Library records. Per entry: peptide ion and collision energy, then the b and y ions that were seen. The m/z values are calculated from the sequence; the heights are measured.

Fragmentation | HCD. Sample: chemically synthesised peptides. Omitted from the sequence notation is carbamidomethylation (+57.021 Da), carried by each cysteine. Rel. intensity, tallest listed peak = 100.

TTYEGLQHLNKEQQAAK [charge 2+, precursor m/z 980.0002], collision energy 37
147.1128 80 y1
203.1026 94 b2
218.1499 95 y2
289.1870 100 y3
366.1660 19 b3
417.2456 34 y4
545.3042 56 y5
552.2300 30 b5
583.8174 23 y10^2
665.3141 27 b6
674.3468 64 y6
732.8995 34 y13^2
797.4208 23 y14^2
802.4418 45 y7
878.9525 17 y15^2
916.4847 98 y8
930.4316 52 b8
1029.5687 83 y9
1043.5156 45 b9
1157.5586 23 b10
1166.6277 92 y10
1285.6536 16 b11
1464.7917 20 y13

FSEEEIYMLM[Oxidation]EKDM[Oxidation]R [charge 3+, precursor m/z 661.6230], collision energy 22
235.1077 29 b2
322.1544 11 y2
364.1503 2 b3
421.1808 4 y6^2
477.7228 4 y7^2
493.1929 7 b4
543.2430 10 y8^2
622.2355 4 b5
624.7747 38 y9^2
681.3167 26 y10^2
735.3196 4 b6
745.8380 40 y11^2
810.3593 51 y12^2
831.3573 7 b13^2
874.8806 100 y13^2
918.3967 68 y14^2

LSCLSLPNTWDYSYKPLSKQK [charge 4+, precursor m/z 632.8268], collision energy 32
147.1128 14 y1
201.1234 28 b2
275.1714 12 y2
350.7213 16 y6^2
361.1540 44 b3
403.2664 6 y3
414.7687 6 y7^2
474.2381 13 b4
490.2984 16 y4
496.3004 5 y8^2
539.8164 11 y9^2
548.6191 1 y13^3
561.2701 22 b5
603.3824 5 y5
618.9843 48 y15^3
621.3481 46 y10^2
656.6790 1 y16^3
674.3542 16 b6
678.8615 59 y11^2
700.4352 100 y6
771.4069 3 b7
771.9012 49 y12^2
822.4250 46 y13^2
828.5302 14 y7
879.4465 33 y14^2
885.4499 5 b8
927.9729 49 y15^2
984.5149 2 y16^2
986.4976 1 b9
991.5935 7 y8
1020.0008 5 b17^2
1028.0309 5 y17^2
1078.6255 12 y9
1241.6888 9 y10
1356.7158 9 y11
1542.7952 2 y12

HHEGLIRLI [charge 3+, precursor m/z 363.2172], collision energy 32
132.1019 6 y1
138.0662 8 b2^2
202.5875 16 b3^2
231.0982 23 b4^2
245.1860 8 y2
275.1251 71 b2
401.2871 65 y3
404.1677 6 b3
422.2328 9 b7^2
461.1891 22 b4
514.3712 100 y4
574.2732 9 b5
627.4552 16 y5
684.4767 14 y6

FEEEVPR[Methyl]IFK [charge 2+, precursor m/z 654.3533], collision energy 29
147.1128 10 y1
277.1183 59 b2
294.1812 9 y2
406.1609 21 b3
451.7766 3 y7^2
516.2979 37 y8^2
535.2035 29 b4
577.3820 2 y4
580.8192 28 y9^2
634.2719 8 b5
674.4348 100 y5
773.5032 35 y6
901.4414 6 b7
902.5458 33 y7
1014.5255 9 b8
1031.5884 79 y8
1160.6310 11 y9
1161.5939 12 b9

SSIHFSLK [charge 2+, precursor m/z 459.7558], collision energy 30
147.1128 51 y1
175.0713 20 b2
260.1969 10 y2
316.1818 51 y5^2
347.2289 26 y3
372.7238 43 y6^2
416.2398 39 y7^2
425.2143 25 b4
494.2973 60 y4
572.2827 18 b5
631.3562 100 y5
659.3148 24 b6
744.4403 35 y6
772.3988 6 b7
831.4723 9 y7

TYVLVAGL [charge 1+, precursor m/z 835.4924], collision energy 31
189.1234 3 y2
260.1605 9 y3
265.1183 61 b2
359.2289 3 y4
364.1867 100 b3
477.2708 39 b4
576.3392 8 b5

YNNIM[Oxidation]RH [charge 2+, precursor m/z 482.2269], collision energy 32
156.0768 100 y1
278.1135 64 b2
312.1779 23 y2
343.6738 9 y5^2
392.1565 18 b3
400.6952 27 y6^2
459.2133 42 y3
572.2973 32 y4
686.3403 39 y5
800.3832 26 y6
808.3770 8 b6

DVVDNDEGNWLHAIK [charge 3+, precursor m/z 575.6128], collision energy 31
147.1128 37 y1
215.1026 100 b2
260.1969 17 y2
314.1711 3 b3
331.2340 34 y3
468.2929 43 y4
469.7640 3 y8^2
534.2853 9 y9^2
581.3770 23 y5
591.7988 14 y10^2
648.8202 26 y11^2
706.3337 49 y12^2
755.8679 49 y13^2
767.4563 17 y6
881.4992 9 y7
938.5207 51 y8
1067.5632 20 y9
1182.5902 17 y10
1296.6332 6 y11
1411.6600 3 y12

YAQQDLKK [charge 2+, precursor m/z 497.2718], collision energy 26
147.1128 37 y1
235.1077 43 b2
275.2078 12 y2
363.1663 6 b3
380.2216 39 y6^2
388.2918 13 y3
415.7402 51 y7^2
503.3188 11 y4
606.2518 4 b5
631.3774 32 y5
719.3359 6 b6
759.4359 100 y6
830.4730 56 y7
847.4308 5 b7

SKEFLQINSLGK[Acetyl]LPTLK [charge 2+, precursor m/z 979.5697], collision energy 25
147.1128 6 y1
216.1343 7 b2
345.1768 8 b3
458.2973 100 y4
571.3813 24 y5
605.3293 27 b5
733.3879 26 b6
798.5084 38 y7
846.4720 47 b7
911.5924 8 y8
998.6245 20 y9
1112.6674 68 y10
1160.6310 11 b10
1225.7515 43 y11
1353.8101 46 y12
1387.7579 23 b12
1466.8940 12 y13
1500.8420 59 b13
1613.9625 18 y14

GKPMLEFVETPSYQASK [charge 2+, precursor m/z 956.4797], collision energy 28
147.1128 5 y1
186.1237 19 b2
234.1448 17 y2
283.1765 2 b3
305.1819 17 y3
414.2169 9 b4
433.2405 12 y4
527.3010 22 b5
596.3038 6 y5
656.3436 20 b6
683.3359 2 y6
780.3887 69 y7
803.4120 17 b7
839.9109 2 b15^2
863.9214 100 y15^2
881.4363 48 y8
883.4269 5 b16^2
902.4804 23 b8
1010.4789 68 y9
1031.5231 16 b9
1109.5474 46 y10
1132.5707 16 b10
1256.6157 46 y11
1385.6583 32 y12
1479.7189 1 b13
1498.7424 15 y13
1629.7828 2 y14
1726.8357 5 y15

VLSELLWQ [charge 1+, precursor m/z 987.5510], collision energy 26
147.0764 10 y1
213.1598 6 b2
333.1557 46 y2
429.2344 34 b4
446.2398 16 y3
542.3184 100 b5
559.3239 8 y4
655.4025 66 b6
688.3665 2 y5
775.3985 3 y6
841.4818 40 b7

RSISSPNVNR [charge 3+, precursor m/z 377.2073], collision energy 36
175.1190 49 y1
244.1404 27 b2
266.1479 8 b5^2
289.1619 37 y2
300.1666 15 y5^2
357.2245 38 b3
388.2303 62 y3
444.2565 37 b4
502.2732 100 y4
531.2885 69 b5
599.3260 50 y5
686.3580 4 y6
742.3842 8 b7